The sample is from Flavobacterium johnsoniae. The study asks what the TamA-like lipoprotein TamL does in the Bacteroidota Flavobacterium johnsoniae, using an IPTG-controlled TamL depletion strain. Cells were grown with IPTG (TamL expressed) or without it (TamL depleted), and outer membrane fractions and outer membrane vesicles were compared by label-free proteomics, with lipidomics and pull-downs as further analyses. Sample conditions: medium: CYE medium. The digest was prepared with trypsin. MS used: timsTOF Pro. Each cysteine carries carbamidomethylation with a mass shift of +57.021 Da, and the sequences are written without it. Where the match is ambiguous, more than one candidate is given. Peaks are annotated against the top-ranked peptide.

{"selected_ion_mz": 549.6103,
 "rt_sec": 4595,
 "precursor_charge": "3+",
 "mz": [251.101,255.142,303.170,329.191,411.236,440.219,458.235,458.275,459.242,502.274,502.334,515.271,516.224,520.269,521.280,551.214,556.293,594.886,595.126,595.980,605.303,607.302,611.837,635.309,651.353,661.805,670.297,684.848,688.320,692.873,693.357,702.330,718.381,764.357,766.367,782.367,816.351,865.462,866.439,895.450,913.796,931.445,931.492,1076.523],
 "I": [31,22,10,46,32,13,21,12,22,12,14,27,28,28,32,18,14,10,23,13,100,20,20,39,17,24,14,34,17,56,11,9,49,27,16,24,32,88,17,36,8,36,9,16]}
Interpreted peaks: 329.191 (y3) | 458.235 (y4) | 605.303 (y5) | 718.381 (y6) | 865.462 (y7) | 692.873 (y11 2+) | 782.367 (b6) | 688.320 (b11 2+) | 255.142 (y2-NH3) | 440.219 (y4-H2O) | 764.357 (b6-H2O) | 502.334 (int(KLFI))
Match: FDYDKLFIFEGPR (high)
PTMs: none; Formula: C80H111N17O21; Bonds covered: 7 of 12; Protein: Hypothetical lipoprotein (Fjoh_3705, A5FDK5); Position in protein: 57-69; Order taken from the database: F1-D2, Y3-L6, P12-R13